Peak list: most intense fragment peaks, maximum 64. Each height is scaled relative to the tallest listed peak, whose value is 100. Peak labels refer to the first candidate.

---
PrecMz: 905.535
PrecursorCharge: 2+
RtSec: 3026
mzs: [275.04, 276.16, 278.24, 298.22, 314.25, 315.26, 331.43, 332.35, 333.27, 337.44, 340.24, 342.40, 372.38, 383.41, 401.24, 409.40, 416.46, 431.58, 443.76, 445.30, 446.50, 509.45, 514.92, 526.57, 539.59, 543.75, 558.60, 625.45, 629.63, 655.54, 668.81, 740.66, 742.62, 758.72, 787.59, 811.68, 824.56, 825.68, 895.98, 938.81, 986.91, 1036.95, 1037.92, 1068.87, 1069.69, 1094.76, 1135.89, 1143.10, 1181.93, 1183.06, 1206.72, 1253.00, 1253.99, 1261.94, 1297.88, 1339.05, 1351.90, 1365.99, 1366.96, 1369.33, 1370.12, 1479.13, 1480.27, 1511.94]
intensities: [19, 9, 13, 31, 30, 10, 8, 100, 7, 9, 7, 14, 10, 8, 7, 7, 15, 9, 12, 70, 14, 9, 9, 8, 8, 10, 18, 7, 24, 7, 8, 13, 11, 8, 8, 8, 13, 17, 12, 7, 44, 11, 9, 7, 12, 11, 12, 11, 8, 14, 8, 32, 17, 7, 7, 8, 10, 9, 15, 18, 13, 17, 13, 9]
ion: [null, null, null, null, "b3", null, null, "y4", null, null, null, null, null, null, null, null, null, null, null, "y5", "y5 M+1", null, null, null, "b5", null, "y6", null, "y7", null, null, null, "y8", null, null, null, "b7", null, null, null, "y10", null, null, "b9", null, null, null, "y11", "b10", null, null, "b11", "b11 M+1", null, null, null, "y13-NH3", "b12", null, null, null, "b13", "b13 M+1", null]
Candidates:
* ALEKPERPFLAILGGAK (0.99)
PTMs: none
Chemical formula: C84H140N22O22
Matched intensity: 49%
Bond coverage: 9 of 16
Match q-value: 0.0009
Taxon: Mus musculus
Neutral mass: 1809.055 Da

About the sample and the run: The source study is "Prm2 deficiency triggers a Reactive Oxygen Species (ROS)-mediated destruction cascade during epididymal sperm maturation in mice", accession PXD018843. The biological material was derived from Mus musculus. Digestion enzyme: trypsin. How were the spectra acquired? On LTQ Orbitrap Elite, using CID. MS2 resolution: low (0.5 m/z tolerance).